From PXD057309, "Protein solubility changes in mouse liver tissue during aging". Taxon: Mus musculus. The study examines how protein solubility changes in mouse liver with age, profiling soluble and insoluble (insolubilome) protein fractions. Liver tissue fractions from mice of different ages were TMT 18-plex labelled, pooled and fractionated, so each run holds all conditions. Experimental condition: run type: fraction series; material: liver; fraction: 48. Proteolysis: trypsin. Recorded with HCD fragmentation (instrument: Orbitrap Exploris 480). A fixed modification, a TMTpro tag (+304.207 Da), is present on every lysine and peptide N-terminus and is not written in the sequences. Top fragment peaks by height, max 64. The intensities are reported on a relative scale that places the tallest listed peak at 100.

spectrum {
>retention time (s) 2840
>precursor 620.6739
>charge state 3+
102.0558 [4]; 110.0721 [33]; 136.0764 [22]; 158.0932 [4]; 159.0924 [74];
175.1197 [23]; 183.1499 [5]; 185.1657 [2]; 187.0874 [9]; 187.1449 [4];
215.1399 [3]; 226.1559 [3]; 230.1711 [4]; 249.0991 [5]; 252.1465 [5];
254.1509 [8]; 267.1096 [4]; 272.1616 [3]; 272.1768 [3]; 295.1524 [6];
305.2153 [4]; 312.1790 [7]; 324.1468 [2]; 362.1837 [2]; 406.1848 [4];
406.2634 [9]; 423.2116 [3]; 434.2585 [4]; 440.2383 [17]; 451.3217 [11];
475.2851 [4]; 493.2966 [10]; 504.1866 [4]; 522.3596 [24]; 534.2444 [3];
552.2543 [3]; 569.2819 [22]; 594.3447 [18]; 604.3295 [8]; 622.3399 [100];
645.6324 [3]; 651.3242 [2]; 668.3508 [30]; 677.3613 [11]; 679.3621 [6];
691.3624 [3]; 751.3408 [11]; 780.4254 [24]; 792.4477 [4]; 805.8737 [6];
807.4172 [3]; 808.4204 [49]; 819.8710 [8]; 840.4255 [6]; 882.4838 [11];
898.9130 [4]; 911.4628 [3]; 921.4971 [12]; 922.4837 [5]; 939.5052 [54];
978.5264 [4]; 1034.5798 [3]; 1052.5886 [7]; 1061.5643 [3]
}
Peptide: TSEWIGTIVEQHR
Match confidence: 0.50
Close rivals: TSEWIGTLVEQHR (0.50)
The I/L forms fit the peaks equally well.
Precursor neutral mass: 1859.000 Da
Identified fragments for the leading candidate: 622.34 -> b3 | 159.09 -> immonium W | 939.51 -> y8 | 808.42 -> b4 | 110.07 -> immonium H | 668.35 -> y5 | 780.43 -> a4 | 175.12 -> y1 | 569.28 -> y4 | 594.34 -> a3 | 440.24 -> y3 | 921.50 -> b5 | 882.48 -> y7 | 493.30 -> b2 | 406.26 -> b1 | 254.15 -> internal IGT-18 | 604.33 -> b3-18 | 312.18 -> y2 | 1052.59 -> y9 | 295.15 -> y2-17 | 922.48 -> y8-17 | 978.53 -> b6 | 187.14 -> internal TI-28 | 305.22 -> tag ion | 475.29 -> b2-18 | 158.09 -> y1-17 | 102.06 -> immonium E | 272.16 -> internal IGT | 552.25 -> y4-17 | 423.21 -> y3-17 | 1061.56 -> b7-18 | 215.14 -> internal TI | 1034.58 -> y9-18 | 651.32 -> y5-17